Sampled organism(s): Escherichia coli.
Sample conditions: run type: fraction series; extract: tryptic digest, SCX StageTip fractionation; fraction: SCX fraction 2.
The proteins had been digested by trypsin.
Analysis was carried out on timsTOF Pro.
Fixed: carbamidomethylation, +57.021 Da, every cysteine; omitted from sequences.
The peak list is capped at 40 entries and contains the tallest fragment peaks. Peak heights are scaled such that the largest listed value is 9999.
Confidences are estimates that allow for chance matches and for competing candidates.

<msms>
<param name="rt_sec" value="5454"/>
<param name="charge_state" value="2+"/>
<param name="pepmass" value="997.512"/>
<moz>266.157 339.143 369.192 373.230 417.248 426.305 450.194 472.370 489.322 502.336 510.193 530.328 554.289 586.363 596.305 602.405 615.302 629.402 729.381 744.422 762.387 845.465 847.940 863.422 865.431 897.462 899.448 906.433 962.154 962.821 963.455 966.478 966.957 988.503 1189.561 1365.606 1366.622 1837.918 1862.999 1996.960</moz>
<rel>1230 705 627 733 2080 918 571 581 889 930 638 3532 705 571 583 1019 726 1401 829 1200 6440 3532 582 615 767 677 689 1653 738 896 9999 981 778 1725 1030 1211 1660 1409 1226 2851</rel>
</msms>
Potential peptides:
1. GVLFLVDTWGGSPFNAASR | 99%
Elemental formula: C92H136N24O26; Calculated monoisotopic mass: 1993.0058 Da; Explained intensity: 59%; Bond coverage: 9 of 18; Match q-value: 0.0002; Source protein: PTS system mannose-specific EIIAB component (manX, P69799); Observed mass: 1993.009 Da
Matched peaks:
762.387,y7
906.433,y9 +GS
963.455,y10 +G
1365.606,y13 +DTW
1837.918,y17
417.248,b4
530.328,b5 +L
629.402,b6 +V
744.422,b7 +D
845.465,b8 +T
502.336,a5
988.503,precursor-H2O++